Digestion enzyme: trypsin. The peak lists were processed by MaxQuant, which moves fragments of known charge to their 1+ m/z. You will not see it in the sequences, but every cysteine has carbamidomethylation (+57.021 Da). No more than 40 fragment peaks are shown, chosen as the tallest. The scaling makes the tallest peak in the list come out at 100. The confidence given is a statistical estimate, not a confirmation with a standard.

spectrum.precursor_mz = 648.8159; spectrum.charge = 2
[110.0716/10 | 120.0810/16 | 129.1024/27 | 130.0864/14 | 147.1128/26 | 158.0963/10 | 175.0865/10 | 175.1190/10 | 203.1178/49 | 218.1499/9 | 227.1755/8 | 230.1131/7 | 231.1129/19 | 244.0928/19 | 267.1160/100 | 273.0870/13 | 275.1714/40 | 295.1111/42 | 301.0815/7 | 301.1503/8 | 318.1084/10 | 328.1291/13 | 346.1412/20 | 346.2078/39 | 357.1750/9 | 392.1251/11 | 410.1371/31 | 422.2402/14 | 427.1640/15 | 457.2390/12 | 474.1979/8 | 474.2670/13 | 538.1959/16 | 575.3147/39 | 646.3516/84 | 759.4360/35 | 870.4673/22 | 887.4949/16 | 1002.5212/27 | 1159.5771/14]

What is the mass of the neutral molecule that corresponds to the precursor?
Multiplying (m/z − 1.00728) by 2 gives a neutral mass of 1295.617 Da.

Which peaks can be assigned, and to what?
- 147.1128: y1
- 218.1499: y2
- 275.1714: y3
- 346.2078: y4
- 474.2670: y5
- 575.3147: y6
- 646.3516: y7
- 759.4360: y8
- 887.4949: y9
- 1002.5212: y10
- 295.1111: b2
- 410.1371: b3
- 538.1959: b4
- 129.1024: y1-H2O
- 130.0864: y1-NH3
- 457.2390: y5-NH3
- 870.4673: y9-NH3
- 231.1129: b2-CH4SO
- 346.1412: b3-CH4SO
- 392.1251: b3-H2O
- 474.1979: b4-CH4SO
- 267.1160: a2
- 230.1131: internal-TQ
- 244.0928: internal-DQ
- 301.1503: internal-ATQ
- 357.1750: internal-DQI
- 120.0810: imm F

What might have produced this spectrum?
1) M(+15.99)FDQIATQAGAK, probability 99%

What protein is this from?
UDP-glucose:glycoprotein glucosyltransferase (LOC118262403, A0A9R0CUB4, Spodoptera frugiperda), residues 124 to 135; the same sequence is also encoded elsewhere (other genes: 1).